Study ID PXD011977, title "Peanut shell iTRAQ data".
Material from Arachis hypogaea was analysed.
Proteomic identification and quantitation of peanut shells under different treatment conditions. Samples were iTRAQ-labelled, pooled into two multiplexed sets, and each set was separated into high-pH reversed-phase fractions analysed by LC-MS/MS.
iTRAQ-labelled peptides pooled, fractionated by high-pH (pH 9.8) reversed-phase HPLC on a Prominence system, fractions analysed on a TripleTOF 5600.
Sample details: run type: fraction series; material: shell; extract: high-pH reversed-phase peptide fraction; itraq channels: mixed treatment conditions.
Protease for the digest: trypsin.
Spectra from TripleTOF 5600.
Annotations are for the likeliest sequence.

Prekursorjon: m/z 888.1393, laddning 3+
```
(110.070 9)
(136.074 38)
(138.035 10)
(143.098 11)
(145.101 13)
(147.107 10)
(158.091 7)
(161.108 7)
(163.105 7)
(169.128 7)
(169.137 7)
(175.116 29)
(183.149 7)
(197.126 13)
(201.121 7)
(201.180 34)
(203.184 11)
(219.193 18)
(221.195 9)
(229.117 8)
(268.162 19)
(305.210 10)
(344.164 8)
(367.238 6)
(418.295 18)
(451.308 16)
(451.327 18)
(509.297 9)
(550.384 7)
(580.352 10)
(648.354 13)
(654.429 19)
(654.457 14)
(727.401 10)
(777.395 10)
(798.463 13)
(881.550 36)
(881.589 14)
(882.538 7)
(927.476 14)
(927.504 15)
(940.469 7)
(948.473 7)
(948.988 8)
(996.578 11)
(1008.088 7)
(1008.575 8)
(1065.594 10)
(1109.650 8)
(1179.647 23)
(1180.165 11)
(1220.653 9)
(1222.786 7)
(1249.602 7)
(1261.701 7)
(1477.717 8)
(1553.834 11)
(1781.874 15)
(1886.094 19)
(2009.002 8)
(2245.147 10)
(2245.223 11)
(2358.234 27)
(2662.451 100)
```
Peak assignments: 136.074 = immonium Y, 158.091 = y1-NH3+, 175.116 = y1+, 268.162 = internal PVA, 305.210 = intact tag, 418.295 = b1+, 648.354 = b3+, 654.429 = y6+, 777.395 = b4+, 881.550 = y8+, 940.469 = b5+, 948.473 = b13++, 996.578 = y9+, 1109.650 = y10+, 1781.874 = b12+, 1886.094 = y16+, 2009.002 = b14+, 2245.147 = y19+, 2358.234 = b18-NH3+, 2662.451 = parent+
Best candidate: [iTRAQ8plex]-IDDEYRVNMILDNLPVAVLR (confidence 0.99)
Calculated monoisotopic mass: 2661.4467 Da
Mass error: -19.0 ppm
Share of listed intensity explained: 47%
Observed mass: 2661.396 Da